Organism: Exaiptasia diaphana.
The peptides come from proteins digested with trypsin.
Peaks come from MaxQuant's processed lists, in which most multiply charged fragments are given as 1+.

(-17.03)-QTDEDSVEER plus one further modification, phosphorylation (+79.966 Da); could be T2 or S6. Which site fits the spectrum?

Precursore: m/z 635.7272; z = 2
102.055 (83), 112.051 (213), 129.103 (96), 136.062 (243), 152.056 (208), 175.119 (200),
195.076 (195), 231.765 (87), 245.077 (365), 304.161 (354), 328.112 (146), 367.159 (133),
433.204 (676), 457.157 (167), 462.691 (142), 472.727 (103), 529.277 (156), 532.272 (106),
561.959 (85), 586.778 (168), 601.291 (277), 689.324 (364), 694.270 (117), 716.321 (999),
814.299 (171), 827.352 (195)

The modification must be on S6, not on T2, to fit b3+ at 328.112, b4+ at 457.157 and y6+ at 814.299. (-17.03)-QTDEDS(+79.97)VEER, modified at S6.

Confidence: 99%
What each peak is:
  175.119 y1+
  304.161 y2+
  433.204 y3+
  532.272 y4+
  814.299 y6+
  328.112 b3+
  457.157 b4+
  601.291 y5-H3PO4+
  716.321 y6-H3PO4+
  195.076 b2-H2O+
  245.077 internal-DE
  102.055 imm E